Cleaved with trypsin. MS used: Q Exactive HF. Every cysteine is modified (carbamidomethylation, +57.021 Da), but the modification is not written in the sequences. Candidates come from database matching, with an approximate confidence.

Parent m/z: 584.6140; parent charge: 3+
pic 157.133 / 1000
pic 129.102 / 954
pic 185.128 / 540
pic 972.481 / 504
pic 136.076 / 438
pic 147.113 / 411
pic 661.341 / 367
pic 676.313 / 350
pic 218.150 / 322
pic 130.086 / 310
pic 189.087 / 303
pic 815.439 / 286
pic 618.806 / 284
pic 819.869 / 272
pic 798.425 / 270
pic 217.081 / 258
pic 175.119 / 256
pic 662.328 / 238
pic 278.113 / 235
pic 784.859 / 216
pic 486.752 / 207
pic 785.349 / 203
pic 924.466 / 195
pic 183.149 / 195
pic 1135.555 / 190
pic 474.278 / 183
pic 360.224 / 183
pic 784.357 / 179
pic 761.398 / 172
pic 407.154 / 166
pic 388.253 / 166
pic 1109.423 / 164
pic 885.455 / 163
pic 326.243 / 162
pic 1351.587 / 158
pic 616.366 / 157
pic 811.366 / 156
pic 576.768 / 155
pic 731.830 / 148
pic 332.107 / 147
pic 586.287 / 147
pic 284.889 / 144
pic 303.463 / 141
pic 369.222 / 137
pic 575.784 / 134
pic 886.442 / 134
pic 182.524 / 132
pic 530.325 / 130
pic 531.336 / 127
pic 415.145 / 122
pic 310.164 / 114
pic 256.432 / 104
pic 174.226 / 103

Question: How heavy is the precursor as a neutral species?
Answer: Neutral mass: 1750.820 Da; formula: (m/z − 1.00728) × 3.

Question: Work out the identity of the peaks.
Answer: 147.113 [y1]; 218.150 [y2]; 360.224 [y4]; 530.325 [y6]; 798.425 [y8]; 885.455 [y9]; 972.481 [y10]; 486.752 [y10^2]; 1135.555 [y11]; 618.806 [y12^2]; 676.313 [y13^2]; 784.357 [y15^2]; 819.869 [y16^2]; 185.128 [b2]; 129.102 [y1-H2O]; 130.086 [y1-NH3]; 731.830 [y14-H2O^2]; 811.366 [y16-NH3^2]; 157.133 [a2]; 189.087 [SE-CO internal]; 217.081 [SE internal]; 332.107 [SED internal]; 136.076 [Imm-Y]; 784.859 [y15^2 iso1]

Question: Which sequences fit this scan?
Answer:
* IASEDTYSSHMAVAAAK, probability 99%

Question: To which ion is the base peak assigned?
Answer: The identity of the m/z 157.133 peak is a2: the first 2 residues (IA), charge 1+, minus CO.

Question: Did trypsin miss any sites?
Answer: No site was missed.